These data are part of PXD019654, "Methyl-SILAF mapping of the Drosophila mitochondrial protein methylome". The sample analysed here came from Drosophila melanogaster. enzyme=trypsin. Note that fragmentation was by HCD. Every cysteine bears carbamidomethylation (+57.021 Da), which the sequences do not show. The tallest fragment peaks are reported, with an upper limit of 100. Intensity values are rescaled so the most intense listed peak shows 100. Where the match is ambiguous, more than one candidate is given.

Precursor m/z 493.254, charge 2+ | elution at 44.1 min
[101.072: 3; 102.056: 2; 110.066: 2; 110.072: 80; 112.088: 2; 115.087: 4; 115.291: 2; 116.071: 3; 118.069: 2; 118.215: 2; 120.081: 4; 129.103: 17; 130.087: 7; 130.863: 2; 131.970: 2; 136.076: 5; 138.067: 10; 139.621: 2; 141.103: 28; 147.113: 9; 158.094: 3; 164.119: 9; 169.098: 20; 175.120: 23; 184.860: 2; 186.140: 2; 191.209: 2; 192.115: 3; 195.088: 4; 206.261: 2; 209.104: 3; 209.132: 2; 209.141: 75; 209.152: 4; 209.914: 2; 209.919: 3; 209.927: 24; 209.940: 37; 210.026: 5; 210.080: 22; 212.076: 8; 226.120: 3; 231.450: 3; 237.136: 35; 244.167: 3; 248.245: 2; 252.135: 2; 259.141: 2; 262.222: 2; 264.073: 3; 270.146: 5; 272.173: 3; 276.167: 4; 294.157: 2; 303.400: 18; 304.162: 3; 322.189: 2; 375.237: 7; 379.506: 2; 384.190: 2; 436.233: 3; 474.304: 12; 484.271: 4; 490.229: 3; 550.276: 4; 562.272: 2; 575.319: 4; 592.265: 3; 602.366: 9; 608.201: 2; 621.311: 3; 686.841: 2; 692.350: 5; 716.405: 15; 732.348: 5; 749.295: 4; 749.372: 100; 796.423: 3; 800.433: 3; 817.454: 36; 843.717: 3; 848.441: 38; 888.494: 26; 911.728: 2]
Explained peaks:
ion	m/z
y1	175.120
y2	322.189
y5	621.311
y6	692.350
y7	749.372
y8	848.441
b2	237.136
b3	294.157
b5	436.233
b6	550.276
y1-NH3	158.094
y7-NH3	732.348
a2	209.141
immonium H	110.072
immonium R-NH3	112.088
immonium F	120.081
Ranked matches:
#1 HVGAANNFR (confidence 99%)
Calculated mass: 984.4890 Da; Matched intensity: 46%; Species: Drosophila melanogaster; Precursor neutral mass: 984.493 Da